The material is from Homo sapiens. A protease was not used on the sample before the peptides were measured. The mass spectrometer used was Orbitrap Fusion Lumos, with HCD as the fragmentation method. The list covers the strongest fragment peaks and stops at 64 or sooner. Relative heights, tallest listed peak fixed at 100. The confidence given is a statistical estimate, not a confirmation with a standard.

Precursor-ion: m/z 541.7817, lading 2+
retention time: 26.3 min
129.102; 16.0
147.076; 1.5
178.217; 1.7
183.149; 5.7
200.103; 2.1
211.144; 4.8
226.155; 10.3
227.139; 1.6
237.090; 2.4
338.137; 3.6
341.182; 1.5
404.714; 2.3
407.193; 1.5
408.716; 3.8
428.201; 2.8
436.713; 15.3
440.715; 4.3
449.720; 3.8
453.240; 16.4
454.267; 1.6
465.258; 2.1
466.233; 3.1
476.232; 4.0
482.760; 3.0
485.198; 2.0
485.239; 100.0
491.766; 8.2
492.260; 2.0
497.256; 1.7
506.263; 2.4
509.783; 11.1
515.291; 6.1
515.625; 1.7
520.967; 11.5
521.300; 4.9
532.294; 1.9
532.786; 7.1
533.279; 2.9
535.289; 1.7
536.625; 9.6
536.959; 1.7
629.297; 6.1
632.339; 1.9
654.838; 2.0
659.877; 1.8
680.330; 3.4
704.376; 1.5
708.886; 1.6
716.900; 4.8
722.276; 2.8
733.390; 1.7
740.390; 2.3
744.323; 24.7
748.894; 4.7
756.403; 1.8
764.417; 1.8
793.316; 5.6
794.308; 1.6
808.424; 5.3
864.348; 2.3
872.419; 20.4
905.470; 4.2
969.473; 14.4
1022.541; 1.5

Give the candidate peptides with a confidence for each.
- IPKDYKTM[Oxidation]A, near certain

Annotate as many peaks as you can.
237.090 y(2)
338.137 y(3)
466.233 y(4)
629.297 y(5)
744.323 y(6)
872.419 y(7)
436.713 y(7)++
969.473 y(8)
485.239 y(8)++
211.144 b(2)
454.267 b(4)
497.256 b(8)++
808.424 y(7)-CH4SO
404.714 y(7)-CH4SO++
428.201 y(7)-NH3++
905.470 y(8)-CH4SO
453.240 y(8)-CH4SO++
476.232 y(8)-H2O++
183.149 a(2)
509.783 precursor-CH4SO++
226.155 int PK
341.182 int PKD
407.193 int KDY
535.289 int KDYK
632.339 int PKDYK
733.390 int PKDYKT

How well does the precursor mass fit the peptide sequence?
The error is +1.0 ppm relative to the theoretical m/z of 541.7812.

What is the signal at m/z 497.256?
The peak at m/z 497.256 is assigned to b(8)++, which represents the first 8 residues (IPKDYKTM), charge 2+.

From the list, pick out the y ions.
y2, y3, y4, y5, y6, y7 and y8.